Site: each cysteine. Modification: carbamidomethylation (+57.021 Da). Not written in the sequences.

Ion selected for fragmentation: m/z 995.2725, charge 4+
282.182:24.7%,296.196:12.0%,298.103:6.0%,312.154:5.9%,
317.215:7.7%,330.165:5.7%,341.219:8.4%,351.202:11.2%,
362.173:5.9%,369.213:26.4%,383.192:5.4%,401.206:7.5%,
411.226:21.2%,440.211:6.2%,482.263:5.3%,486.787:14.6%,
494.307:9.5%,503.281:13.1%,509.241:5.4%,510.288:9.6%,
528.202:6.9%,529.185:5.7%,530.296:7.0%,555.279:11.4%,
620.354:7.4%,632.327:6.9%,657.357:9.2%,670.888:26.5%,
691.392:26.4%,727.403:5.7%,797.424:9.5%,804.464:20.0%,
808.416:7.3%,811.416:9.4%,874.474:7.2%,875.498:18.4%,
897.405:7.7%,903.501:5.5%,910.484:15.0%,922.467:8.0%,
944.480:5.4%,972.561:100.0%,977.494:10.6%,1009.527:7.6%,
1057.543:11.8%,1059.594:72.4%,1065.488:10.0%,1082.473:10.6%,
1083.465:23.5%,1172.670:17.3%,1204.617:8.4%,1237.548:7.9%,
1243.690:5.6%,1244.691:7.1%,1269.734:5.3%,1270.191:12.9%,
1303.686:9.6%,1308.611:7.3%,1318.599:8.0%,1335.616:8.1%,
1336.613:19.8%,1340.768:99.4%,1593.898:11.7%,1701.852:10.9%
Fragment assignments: 620.35 = y5; 691.39 = y6 +A; 804.46 = y7 +I; 875.50 = y8 +A; 972.56 = y9 +P; 486.79 = y9++; 1059.59 = y10 +S; 530.30 = y10++; 1172.67 = y11 +I; 1340.77 = y13 +PA; 670.89 = y13++; 1593.90 = y16 +PGV; 330.17 = b3 +ITD; 401.21 = b4 +A; 811.42 = b8; 910.48 = b9 +V; 1057.54 = b10 +F; 1204.62 = b11 +F; 1303.69 = b12 +V; 312.15 = b3-H2O; 383.19 = b4-H2O; 282.18 = internal-PAI; 296.20 = internal-PVV; 351.20 = internal-PGVP; 362.17 = internal-DVF; 369.21 = internal-PTGL; 509.24 = internal-DVFF; 510.29 = internal-PVVDV; 528.20 = internal-PSNDN; 555.28 = internal-PTGLGE; 657.36 = internal-PVVDVF
Proposed sequence: ITDAPVVDVFFVPSNDNPTGLGEPGVPAISPAIANALFR (90%)
Modifications: none | Chemical formula: C182H281N45O55 | Calculated mass: 3977.0575 Da | Precursor mass error: +0.9 ppm | Cleavages seen: 16 of 38 | Organism: Cupriavidus metallidurans | Neutral mass: 3977.061 Da

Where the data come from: Source species: Cupriavidus metallidurans CH34. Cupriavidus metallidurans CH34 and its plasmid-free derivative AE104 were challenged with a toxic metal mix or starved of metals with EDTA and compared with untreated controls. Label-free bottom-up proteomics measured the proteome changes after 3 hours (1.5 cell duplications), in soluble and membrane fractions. Sample conditions: medium: Tris-buffered mineral salt medium with sodium gluconate. Enzymatic digestion was performed using trypsin. MS instrument: Orbitrap Exploris 480 | fragmentation: HCD.